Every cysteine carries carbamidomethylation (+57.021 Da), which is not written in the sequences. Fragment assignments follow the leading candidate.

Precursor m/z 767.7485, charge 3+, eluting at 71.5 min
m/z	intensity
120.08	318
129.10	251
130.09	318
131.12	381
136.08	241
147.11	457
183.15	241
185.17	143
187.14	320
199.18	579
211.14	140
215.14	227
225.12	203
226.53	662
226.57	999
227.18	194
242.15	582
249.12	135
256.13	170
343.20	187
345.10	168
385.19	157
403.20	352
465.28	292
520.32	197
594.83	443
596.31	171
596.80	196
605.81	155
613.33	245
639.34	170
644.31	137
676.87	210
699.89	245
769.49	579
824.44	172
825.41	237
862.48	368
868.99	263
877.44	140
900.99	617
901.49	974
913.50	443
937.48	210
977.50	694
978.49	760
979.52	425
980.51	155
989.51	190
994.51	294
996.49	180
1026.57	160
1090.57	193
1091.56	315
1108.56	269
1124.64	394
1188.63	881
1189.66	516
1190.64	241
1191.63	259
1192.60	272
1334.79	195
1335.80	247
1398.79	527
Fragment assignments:
  978.49 y9
  1188.63 y11 +PI
  594.83 y11++
  1398.79 y13 +PI
  699.89 y13++
  900.99 y17++
  242.15 b2 +IQ
  343.20 b3 +T
  1124.64 y11-CH4SO
  868.99 y17-CH4SO++
  225.12 b2-NH3
  256.13 int. SAP
  403.20 int. PGTF
  613.33 int. PGTFPI
  120.08 imm. F
  901.49 y17++ isotope
Proposed peptides:
* IQTSAPGTFPIPIGAALKEM(ox)SR [90%]
PTMs: oxidation on M20; Matched intensity: 34%; Bond coverage: 6 of 21; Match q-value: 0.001; From protein: Mitochondrial carrier protein (FOMPIDRAFT_1023356, S8E8D5); Residues: 150-171; Order not fixed by the main ion series: I1-Q2, S4-A5, P6-F9, P10-I11, P12-I13, G14-R22
Apparently also in the isolation window: IITHPNFNGNTLDNDIM(ox)LIK/3 at m/z 767.06, with y1 147.11, b2 227.18, b4 465.28, y4 520.32, y7 862.48, y8 977.50, b9 994.51, b10 1108.56, y10 1191.63

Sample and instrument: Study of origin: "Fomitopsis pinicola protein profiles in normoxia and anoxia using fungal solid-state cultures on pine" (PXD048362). The material is from Fomitopsis pinicola. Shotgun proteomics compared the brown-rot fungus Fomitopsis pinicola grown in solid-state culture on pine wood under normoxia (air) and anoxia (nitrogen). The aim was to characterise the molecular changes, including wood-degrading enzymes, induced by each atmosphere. Protease for the digest: trypsin. Instrument used: Orbitrap Exploris 480.